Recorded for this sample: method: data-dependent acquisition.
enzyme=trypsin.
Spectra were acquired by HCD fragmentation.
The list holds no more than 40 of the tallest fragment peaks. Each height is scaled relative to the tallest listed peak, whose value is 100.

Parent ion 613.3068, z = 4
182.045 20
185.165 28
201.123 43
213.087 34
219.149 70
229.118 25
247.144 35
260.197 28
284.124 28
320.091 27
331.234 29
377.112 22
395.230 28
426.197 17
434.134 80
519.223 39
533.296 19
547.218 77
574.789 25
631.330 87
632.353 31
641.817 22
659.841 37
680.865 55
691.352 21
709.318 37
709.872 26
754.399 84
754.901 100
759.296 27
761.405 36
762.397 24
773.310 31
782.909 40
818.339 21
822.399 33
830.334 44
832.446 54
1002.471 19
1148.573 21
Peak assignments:
- y(13)++ 13C, 754.901
- y(11)++, 631.330
- y(13)++, 754.399
- b(4), 434.134
- b(5), 547.218
- y(12)++, 680.865
- b(8), 830.334
- a(5), 519.223
- y(3), 331.234
- y(2), 260.197
- PDA internal, 284.124
- b(7), 759.296
- b(2), 320.091
- y(10)++, 574.789
- b(3), 377.112
- y(10), 1148.573
Peptide candidates:
1) [Carbamidomethyl]-DM[Oxidation]GGLPDALFVIDADHEHIAIK (favoured)
2) D[Carbamidomethyl]M[Oxidation]GGLPDALFVIDADHEHIAIK (outside chance)
Precursor neutral mass: 2449.198 Da